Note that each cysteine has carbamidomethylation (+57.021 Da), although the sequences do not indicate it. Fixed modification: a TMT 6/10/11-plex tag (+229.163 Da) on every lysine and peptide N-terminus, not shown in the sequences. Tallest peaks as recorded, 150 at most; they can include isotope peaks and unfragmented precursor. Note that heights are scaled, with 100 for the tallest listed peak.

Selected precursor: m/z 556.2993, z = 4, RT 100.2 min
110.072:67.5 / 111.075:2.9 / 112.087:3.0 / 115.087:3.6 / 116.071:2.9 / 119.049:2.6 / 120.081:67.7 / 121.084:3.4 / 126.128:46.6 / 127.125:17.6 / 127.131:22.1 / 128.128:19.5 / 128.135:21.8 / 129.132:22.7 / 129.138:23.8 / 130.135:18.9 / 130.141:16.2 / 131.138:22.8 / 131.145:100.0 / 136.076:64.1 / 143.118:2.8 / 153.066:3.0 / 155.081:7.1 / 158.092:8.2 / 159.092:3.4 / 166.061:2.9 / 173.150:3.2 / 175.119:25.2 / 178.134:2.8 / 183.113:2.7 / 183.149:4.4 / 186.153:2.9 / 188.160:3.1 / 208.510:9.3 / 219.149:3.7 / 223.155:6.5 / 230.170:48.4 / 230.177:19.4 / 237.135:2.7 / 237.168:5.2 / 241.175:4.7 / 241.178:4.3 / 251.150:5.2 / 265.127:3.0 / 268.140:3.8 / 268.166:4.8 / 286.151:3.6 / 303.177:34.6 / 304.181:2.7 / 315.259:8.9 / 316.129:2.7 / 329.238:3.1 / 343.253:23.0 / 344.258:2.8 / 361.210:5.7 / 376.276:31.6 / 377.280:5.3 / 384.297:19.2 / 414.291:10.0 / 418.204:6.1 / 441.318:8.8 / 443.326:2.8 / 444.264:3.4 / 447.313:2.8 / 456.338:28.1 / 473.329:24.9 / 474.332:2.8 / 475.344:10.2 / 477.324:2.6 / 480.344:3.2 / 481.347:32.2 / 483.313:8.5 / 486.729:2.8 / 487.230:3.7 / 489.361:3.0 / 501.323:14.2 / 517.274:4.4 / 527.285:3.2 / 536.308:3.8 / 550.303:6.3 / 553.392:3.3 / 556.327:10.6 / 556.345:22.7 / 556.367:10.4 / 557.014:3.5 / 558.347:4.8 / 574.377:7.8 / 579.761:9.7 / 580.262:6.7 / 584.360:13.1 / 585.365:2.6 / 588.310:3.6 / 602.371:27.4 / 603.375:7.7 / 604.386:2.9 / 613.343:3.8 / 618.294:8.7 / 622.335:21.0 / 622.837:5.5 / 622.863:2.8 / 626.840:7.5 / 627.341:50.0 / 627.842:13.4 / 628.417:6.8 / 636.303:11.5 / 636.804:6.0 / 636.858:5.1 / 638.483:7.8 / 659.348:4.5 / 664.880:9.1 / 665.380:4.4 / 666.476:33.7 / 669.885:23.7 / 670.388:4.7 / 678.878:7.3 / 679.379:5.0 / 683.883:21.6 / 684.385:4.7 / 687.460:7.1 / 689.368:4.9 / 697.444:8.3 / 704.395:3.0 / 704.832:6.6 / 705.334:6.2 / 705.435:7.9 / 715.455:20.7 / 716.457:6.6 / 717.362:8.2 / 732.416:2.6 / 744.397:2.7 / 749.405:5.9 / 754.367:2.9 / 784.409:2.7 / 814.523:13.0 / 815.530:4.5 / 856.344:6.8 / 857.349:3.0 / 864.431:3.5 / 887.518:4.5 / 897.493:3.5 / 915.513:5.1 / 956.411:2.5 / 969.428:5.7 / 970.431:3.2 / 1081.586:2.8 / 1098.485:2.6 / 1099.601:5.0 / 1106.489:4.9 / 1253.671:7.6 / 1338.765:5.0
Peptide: LASTLVHLGEYQAAVDGAR with a sodium ion in place of a proton (+21.982 Da) (unlocalised)
How sure: probable, 90%
From protein: Clathrin heavy chain 1 (CLTC, Q00610) | Location: 1227-1245 | Taxon: Homo sapiens | Precursor neutral mass: 2221.168 Da
Peaks accounted for:
175.119 y1
303.177 y3
418.204 y4
517.274 y5
588.310 y6
659.348 y7
579.761 y11²⁺
636.303 y12²⁺
704.832 y13²⁺
754.367 y14²⁺
343.253 b1
414.291 b2
501.323 b3
602.371 b4
715.455 b5
814.523 b6
636.858 b10²⁺
158.092 y1-NH3
286.151 y3-NH3
483.313 b3-H2O
584.360 b4-H2O
697.444 b5-H2O
315.259 a1
473.329 a3
574.377 a4
687.460 a5
110.072 immonium H
112.087 immonium R-NH3
136.076 immonium Y
230.170 tag ion
126.128 reporter ion
127.125 reporter ion
127.131 reporter ion
128.128 reporter ion
128.135 reporter ion
129.132 reporter ion
129.138 reporter ion
130.135 reporter ion
130.141 reporter ion
131.138 reporter ion
131.145 reporter ion
111.075 immonium H+i
304.181 y3+i
344.258 b1+i
474.332 a3+i
580.262 y11²⁺+i
585.365 b4-H2O+i
603.375 b4+i
636.804 y12²⁺+i
705.334 y13²⁺+i
716.457 b5+i
815.530 b6+i

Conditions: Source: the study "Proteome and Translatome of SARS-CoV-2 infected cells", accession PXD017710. This sample is of Homo sapiens origin. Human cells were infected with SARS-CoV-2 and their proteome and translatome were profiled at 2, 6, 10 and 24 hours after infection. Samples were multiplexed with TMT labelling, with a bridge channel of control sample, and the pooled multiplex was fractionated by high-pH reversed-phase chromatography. Recorded for this sample: run type: fraction series; material: cells; fraction: 7. The protease here was trypsin. Fragmentation: HCD; instrument: Q Exactive HF.